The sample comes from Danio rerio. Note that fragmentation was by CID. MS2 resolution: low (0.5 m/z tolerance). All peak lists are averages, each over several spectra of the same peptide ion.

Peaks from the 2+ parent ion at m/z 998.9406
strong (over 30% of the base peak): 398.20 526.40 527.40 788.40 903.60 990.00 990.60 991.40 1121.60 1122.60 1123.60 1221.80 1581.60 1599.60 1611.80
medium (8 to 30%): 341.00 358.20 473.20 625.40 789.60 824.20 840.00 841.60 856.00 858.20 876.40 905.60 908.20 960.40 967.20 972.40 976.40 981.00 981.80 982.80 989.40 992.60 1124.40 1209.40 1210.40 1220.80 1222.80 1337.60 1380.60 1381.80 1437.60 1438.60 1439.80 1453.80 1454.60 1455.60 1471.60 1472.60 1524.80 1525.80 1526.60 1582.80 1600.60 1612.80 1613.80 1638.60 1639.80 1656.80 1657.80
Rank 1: GNDVSSGC[+57.0215]VMSDYVGAGPPK
ID confidence: 99%
Mods: carbamidomethylation on C8; Calculated mass: 1995.8666 Da; Matched intensity: 66%; Order taken from the database: G1-D3, G15-A16, P18-K20
Explained peaks: 990.60 y10, 1121.60 y11, 526.40 y6, 991.40 y10 M+1, 788.40 y8, 1611.80 y16, 1122.60 y11 M+1, 990.00 prec-H2O²⁺, 903.60 y9, 1581.60 b16-H2O, 1599.60 b16, 398.20 y4, 1220.80 y12, 1454.60 b14-NH3, 625.40 y7, 1438.60 y14 M+1, 1437.60 y14, 1472.60 b14 M+1, 1656.80 b17, 856.00 y17²⁺, 1471.60 b14, 1612.80 y16 M+1, 1524.80 y15, 473.20 b5, 989.40 b10-H2O, 876.40 b9, 789.60 y8 M+1, 1455.60 b14-NH3 M+1, 1525.80 y15 M+1, 1657.80 b17 M+1, 1639.80 b17-NH3, 1600.60 b16 M+1, 1209.40 b12, 1380.60 y13, 1638.60 b17-H2O, 358.20 a4